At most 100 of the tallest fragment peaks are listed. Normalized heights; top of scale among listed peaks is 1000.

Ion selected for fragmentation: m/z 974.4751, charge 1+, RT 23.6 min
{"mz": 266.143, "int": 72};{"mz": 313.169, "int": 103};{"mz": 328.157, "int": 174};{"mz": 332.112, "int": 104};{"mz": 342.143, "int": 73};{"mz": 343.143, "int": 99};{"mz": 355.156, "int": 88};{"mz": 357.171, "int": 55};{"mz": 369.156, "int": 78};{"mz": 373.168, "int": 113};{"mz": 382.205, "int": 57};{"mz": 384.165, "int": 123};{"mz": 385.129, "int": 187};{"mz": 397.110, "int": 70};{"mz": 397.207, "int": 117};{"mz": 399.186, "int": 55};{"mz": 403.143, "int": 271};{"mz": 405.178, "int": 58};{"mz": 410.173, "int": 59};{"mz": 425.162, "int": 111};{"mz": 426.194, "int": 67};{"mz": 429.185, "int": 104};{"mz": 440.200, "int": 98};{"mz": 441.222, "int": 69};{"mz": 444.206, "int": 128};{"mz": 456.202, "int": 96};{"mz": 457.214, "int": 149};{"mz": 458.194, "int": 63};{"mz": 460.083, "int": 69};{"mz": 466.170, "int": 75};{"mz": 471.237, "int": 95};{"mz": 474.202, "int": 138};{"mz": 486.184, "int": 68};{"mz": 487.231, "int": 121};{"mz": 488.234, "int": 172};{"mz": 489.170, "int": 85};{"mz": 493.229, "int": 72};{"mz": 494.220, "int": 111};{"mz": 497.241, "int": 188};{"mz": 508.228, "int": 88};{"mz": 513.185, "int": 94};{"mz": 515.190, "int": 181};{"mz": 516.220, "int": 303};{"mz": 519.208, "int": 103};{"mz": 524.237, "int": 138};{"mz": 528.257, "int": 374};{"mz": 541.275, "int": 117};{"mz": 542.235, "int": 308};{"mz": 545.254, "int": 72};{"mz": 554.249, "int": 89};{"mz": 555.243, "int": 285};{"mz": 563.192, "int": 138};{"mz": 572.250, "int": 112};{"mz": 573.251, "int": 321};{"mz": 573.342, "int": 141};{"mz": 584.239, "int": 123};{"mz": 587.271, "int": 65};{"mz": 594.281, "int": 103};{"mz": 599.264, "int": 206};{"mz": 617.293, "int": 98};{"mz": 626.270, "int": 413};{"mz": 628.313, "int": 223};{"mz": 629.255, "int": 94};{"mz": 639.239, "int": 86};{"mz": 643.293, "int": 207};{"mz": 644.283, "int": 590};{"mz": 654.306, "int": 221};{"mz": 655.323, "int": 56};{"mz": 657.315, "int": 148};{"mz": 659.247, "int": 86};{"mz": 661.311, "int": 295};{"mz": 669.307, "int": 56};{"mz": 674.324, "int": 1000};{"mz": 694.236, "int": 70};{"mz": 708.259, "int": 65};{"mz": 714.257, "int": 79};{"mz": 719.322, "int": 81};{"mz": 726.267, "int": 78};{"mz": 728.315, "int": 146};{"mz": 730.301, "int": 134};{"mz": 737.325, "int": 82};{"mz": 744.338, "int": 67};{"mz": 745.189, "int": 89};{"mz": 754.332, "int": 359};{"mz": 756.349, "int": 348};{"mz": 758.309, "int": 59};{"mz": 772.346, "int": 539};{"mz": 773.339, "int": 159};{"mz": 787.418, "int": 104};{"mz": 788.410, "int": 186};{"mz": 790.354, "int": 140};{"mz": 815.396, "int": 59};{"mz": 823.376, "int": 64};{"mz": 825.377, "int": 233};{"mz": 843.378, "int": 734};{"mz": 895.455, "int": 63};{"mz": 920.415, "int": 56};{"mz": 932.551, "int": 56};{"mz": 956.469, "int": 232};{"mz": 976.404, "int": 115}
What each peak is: b4+ 403.143 | b5+ 516.220 | b6+ 573.251 | b7+ 644.283 | b8+ 772.346 | b9+ 843.378 | b6-H2O+ 555.243 | b7-H2O+ 626.270 | b8-H2O+ 754.332 | b9-H2O+ 825.377 | a5+ 488.234 | a6+ 545.254 | a8+ 744.338 | p-H2O+ 956.469 | internal-GAQA 328.157 | internal-EDS 332.112 | internal-DSLG 373.168 | b8+ isotope 773.339
ID: AEDSLGAQAL - 0.50; or AAATEEAQAL - 0.50
More than one sequence is compatible with the scan.
Precursor neutral mass: 973.468 Da
Probably mixed in: GEIPAGETSL, 1+, precursor 973.48. Ions: b4+ 397.207 | b7+ 654.306 | y7+ 674.324 | y8+ 787.418

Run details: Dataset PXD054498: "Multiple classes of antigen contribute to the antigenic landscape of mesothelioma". Sample species: Homo sapiens. Sample conditions: material: pleural effusion cells; clinical group: epithelioid malignant pleural mesothelioma; extract: HLA class I peptides (W6/32 immunoprecipitation). A protease was not used on the sample before the peptides were measured. Tandem mass spectra were obtained on Bruker Daltonics timsTOF series.